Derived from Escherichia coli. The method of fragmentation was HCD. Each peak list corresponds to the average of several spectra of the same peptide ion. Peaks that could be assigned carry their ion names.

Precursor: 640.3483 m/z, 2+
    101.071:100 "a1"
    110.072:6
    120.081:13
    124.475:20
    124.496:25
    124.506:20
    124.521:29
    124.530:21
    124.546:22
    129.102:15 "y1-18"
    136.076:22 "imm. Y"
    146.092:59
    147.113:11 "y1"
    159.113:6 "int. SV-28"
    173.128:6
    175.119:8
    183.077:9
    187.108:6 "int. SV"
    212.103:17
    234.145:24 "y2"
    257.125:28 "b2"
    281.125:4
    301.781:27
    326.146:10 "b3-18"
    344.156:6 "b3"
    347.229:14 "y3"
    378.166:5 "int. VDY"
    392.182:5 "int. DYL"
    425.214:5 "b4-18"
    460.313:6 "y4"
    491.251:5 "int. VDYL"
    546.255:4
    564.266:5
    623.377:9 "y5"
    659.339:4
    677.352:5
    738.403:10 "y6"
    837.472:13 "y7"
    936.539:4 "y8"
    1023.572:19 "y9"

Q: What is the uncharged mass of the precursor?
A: Mass (neutral) 1278.682 Da, computed as (m/z − 1.00728) × 2.

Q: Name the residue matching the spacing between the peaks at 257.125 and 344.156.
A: Peak-to-peak difference 87.031; matches serine (S), residue mass 87.032.

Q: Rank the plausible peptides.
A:
1) (+57.02)-AQSVVDYLISK (secure)